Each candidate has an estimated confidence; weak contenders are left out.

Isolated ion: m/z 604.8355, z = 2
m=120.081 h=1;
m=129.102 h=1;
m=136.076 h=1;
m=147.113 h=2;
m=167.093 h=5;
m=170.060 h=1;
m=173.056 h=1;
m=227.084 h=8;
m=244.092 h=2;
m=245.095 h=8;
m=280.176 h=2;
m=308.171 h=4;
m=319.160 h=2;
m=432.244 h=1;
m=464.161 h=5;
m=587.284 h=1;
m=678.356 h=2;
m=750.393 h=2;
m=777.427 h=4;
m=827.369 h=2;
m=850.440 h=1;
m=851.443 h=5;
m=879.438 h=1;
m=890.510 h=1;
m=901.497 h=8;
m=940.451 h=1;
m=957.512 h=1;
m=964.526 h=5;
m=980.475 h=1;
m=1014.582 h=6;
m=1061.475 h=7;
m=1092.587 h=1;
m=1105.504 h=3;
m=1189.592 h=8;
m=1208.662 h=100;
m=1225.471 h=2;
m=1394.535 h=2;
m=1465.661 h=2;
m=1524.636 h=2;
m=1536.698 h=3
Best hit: [Carbamidomethyl]-HIEIQVLGDK
How sure: uncertain
Runners-up: H[Carbamidomethyl]IEIQVLGDK (outside chance)
From protein: Propionyl-CoA carboxylase alpha chain, mitochondrial (Pcca, Q91ZA3); Protein's organism: Mus musculus; Precursor neutral mass: 1207.656 Da
What each peak is, assuming the first:
m=120.081 h=1 [unassigned];
m=129.102 h=1 [y1-18];
m=136.076 h=1 [unassigned];
m=147.113 h=2 [y1];
m=167.093 h=5 [a1];
m=170.060 h=1 [unassigned];
m=173.056 h=1 [unassigned];
m=227.084 h=8 [unassigned];
m=244.092 h=2 [unassigned];
m=245.095 h=8 [unassigned];
m=280.176 h=2 [a2];
m=308.171 h=4 [b2];
m=319.160 h=2 [y3];
m=432.244 h=1 [y4];
m=464.161 h=5 [unassigned];
m=587.284 h=1 [unassigned];
m=678.356 h=2 [b5];
m=750.393 h=2 [unassigned];
m=777.427 h=4 [b6];
m=827.369 h=2 [unassigned];
m=850.440 h=1 [unassigned];
m=851.443 h=5 [unassigned];
m=879.438 h=1 [unassigned];
m=890.510 h=1 [b7];
m=901.497 h=8 [y8];
m=940.451 h=1 [unassigned];
m=957.512 h=1 [unassigned];
m=964.526 h=5 [unassigned];
m=980.475 h=1 [unassigned];
m=1014.582 h=6 [y9];
m=1061.475 h=7 [unassigned];
m=1092.587 h=1 [unassigned];
m=1105.504 h=3 [unassigned];
m=1189.592 h=8 [unassigned];
m=1208.662 h=100 [prec];
m=1225.471 h=2 [unassigned];
m=1394.535 h=2 [unassigned];
m=1465.661 h=2 [unassigned];
m=1524.636 h=2 [unassigned];
m=1536.698 h=3 [unassigned]

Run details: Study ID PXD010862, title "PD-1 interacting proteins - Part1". Taxon: Mus musculus. The study identifies proteins interacting with the coinhibitory receptor PD-1 in primary mouse CD4+ effector T cells by affinity purification of endogenously Twin-Strep-tagged PD-1 followed by mass spectrometry. Cells from PD-1-OST knock-in mice and from wild-type control mice were left unstimulated or treated with pervanadate for 2, 5 or 15 min, in three independent biological replicates. The sample: material: CD4+ effector T cells; extract: Strep-Tactin affinity purification of PD-1 complexes. Protease for the digest: trypsin. What were the spectra measured on? Orbitrap Fusion Lumos. Fragments with a clear isotope pattern were recalculated as singly charged ions.